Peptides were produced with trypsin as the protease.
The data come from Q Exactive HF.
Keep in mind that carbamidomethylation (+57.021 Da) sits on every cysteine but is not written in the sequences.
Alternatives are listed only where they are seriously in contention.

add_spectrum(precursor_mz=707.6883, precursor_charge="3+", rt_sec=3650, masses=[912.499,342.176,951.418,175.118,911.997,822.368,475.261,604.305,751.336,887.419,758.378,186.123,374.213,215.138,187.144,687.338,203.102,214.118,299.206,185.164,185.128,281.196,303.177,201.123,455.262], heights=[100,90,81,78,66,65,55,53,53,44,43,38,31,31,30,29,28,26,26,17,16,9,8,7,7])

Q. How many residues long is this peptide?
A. Number of residues: 19.

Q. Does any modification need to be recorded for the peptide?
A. Yes. Modification list: oxidation on M14 and deamidation on Q15.

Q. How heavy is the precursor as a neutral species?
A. 2120.043 Da. Working: subtract the proton mass 1.00728 from the m/z, then multiply by 3.

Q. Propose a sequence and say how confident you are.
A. VNQIGTLTETLEAM(ox)Q(deam)TAQR (very strong)

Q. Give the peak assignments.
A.
y1: 175.118
y2: 303.177
y3: 374.213
y4: 475.261
y5: 604.305
y6: 751.336
y7: 822.368
y8: 951.418
b2: 214.118
b3: 342.176
b4: 455.262
y6-CH4SO: 687.338
y7-CH4SO: 758.378
y8-CH4SO: 887.419
a2: 186.123
int TL-CO: 187.144
int TL: 215.138

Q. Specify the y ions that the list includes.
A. y1, y2, y3, y4, y5, y6, y7 and y8.

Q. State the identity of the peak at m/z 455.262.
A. The signal at m/z 455.262 is annotated b4: the first 4 residues (VNQI), charge 1+.